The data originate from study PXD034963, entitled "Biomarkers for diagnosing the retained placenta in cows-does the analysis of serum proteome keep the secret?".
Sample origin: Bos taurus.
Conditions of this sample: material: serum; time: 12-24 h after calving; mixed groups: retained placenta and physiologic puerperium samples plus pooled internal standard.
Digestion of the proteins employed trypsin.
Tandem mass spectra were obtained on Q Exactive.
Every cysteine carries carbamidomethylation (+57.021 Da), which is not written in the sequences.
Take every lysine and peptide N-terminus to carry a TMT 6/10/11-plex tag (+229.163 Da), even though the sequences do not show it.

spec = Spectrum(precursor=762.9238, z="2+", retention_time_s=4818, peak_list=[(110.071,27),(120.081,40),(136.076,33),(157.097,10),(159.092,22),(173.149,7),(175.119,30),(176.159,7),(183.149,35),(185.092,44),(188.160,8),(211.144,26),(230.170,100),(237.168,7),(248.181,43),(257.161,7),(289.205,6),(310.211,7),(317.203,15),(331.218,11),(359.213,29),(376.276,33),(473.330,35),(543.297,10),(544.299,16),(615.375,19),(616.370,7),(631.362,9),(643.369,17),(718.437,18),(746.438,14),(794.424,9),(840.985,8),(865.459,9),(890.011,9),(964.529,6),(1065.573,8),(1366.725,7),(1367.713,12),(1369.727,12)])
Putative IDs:
1. SLNSYAVTWVR [0.99]
Modified residues: only the fixed ones
Calculated mass: 1523.8299 Da
Mass error: +2.1 ppm
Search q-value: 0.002
Protein match: Ig heavy chain variable region (A0A6B9SBI8)
Position in protein: 28-38
Species: Bos taurus
Precursor neutral mass: 1523.833 Da
Residues the ladder does not order: L2-S4, W9-V10
Fragment assignments: 136.076 [immonium Y], 159.092 [immonium W], 175.119 [y1], 230.170 [whole tag], 257.161 [y2-NH3], 289.205 [a1], 317.203 [b1], 631.362 [b4], 794.424 [b5], 865.459 [b6], 964.529 [b7], 1065.573 [b8]